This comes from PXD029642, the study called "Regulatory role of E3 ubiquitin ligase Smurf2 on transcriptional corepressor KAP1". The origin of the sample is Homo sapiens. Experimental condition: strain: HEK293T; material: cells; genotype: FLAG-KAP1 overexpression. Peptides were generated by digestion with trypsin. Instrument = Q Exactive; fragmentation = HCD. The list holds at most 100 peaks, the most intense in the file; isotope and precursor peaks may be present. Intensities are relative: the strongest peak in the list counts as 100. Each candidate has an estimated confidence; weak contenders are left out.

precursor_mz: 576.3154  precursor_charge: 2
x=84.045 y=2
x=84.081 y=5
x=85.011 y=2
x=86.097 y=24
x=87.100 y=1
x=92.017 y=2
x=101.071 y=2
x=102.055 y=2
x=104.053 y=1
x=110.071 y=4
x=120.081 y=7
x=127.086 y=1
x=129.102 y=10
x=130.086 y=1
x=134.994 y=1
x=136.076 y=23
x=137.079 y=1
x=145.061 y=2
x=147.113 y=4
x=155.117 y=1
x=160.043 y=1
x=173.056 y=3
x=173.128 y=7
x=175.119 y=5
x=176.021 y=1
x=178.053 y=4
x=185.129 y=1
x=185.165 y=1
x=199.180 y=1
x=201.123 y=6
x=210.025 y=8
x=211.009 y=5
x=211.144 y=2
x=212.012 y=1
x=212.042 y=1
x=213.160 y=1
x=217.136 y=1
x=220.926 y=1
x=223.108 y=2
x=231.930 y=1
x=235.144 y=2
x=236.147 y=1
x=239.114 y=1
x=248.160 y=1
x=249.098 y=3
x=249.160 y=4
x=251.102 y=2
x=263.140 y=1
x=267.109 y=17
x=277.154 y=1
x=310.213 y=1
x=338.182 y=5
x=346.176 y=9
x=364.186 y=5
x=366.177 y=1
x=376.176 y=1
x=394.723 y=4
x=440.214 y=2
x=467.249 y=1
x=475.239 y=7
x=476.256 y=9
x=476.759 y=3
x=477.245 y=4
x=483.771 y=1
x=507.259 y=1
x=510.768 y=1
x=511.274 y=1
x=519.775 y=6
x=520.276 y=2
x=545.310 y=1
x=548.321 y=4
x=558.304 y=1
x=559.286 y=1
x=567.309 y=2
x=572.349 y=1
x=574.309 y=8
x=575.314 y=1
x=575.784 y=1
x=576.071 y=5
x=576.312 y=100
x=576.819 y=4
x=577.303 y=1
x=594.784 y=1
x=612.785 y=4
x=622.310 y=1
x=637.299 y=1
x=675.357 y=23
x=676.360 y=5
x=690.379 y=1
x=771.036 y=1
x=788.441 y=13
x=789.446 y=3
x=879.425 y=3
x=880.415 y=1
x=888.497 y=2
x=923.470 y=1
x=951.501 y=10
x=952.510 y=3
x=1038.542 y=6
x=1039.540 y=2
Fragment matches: 175.12 = y1, 338.18 = y2, 475.24 = y3, 574.31 = y4, 675.36 = y5, 788.44 = y6, 394.72 = y6++, 951.50 = y7, 476.26 = y7++, 1038.54 = y8, 519.78 = y8++, 201.12 = b2, 364.19 = b3, 467.25 = y7-H2O++, 510.77 = y8-H2O++, 346.18 = b3-H2O, 173.13 = a2, 567.31 = prec-H2O++, 576.31 = prec++, 223.11 = SY-CO internal, 249.16 = YL-CO internal, 251.10 = SY internal, 277.15 = YL internal, 86.10 = imm. L/I, 110.07 = imm. H, 136.08 = imm. Y, 87.10 = imm. L/I 13C, 137.08 = imm. Y 13C, 476.76 = y7++ 13C, 511.27 = y8-H2O++ 13C, 520.28 = y8++ 13C, 575.31 = y4 13C, 676.36 = y5 13C, 789.45 = y6 13C, 952.51 = y7 13C, 1039.54 = y8 13C
Proposed sequence: LSYLTVHYR (99%)
PTMs: none
Monoisotopic mass: 1150.6135 Da
Precursor error: +2.4 ppm
Explained intensity: 68%
Bonds covered: 8 of 8
Protein match: Zinc finger protein 12 (ZNF12, P17014)
Residues: 449-457
Order taken from the database: none